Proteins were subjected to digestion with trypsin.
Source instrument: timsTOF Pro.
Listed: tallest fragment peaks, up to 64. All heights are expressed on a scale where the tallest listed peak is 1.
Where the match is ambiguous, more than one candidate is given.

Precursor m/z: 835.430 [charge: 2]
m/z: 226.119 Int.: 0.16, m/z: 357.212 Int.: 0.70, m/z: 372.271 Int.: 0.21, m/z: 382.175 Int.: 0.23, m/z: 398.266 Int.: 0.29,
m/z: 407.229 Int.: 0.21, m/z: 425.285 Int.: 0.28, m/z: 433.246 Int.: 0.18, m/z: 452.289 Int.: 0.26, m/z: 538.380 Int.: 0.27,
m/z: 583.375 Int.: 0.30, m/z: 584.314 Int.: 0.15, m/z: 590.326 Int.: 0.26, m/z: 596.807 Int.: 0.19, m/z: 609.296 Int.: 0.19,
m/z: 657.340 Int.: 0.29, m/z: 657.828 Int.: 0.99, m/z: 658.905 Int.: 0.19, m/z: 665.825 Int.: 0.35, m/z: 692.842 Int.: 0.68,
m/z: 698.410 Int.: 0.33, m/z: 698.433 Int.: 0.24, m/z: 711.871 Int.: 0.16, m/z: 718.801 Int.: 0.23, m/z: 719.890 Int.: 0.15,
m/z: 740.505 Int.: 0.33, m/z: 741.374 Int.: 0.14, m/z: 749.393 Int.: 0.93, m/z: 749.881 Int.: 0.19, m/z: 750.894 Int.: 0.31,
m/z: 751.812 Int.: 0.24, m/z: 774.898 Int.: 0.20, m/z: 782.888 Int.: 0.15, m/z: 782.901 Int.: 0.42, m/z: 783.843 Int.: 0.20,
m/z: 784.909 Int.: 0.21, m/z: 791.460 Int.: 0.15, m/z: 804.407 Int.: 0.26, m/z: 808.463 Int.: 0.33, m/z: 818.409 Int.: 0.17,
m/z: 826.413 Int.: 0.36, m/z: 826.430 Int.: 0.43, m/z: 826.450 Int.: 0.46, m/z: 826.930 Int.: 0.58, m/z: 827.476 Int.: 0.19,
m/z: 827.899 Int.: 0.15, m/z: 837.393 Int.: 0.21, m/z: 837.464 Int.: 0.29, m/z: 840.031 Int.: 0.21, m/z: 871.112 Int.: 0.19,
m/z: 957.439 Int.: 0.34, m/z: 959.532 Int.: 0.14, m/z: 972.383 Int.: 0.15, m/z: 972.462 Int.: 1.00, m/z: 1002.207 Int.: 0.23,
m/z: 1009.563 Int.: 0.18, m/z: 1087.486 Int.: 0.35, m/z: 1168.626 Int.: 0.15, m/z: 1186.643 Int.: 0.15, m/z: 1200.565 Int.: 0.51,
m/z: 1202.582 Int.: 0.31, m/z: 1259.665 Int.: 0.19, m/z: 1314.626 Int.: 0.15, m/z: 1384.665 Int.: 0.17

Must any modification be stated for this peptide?
Negative.

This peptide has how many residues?
The peptide is 15 residues long.

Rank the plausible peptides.
TALALLDHPEEYAAR
Conf.: 99%
Also possible: none in contention

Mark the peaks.
| m/z | ion |
|---|---|
| 609.296 | y5 |
| 972.462 | y8 |
| 1087.486 | y9 |
| 1200.565 | y10 |
| 657.340 | y11(2+) |
| 1384.665 | y12 |
| 692.842 | y12(2+) |
| 749.393 | y13(2+) |
| 784.909 | y14(2+) |
| 357.212 | b4 |
| 583.375 | b6 |
| 698.410 | b7 |
| 452.289 | b5-18 |
| 826.430 | precursor-18(2+) |
| 826.930 | precursor-17(2+) |

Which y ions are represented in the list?
y5, y8, y9, y10, y11, y12, y13 and y14.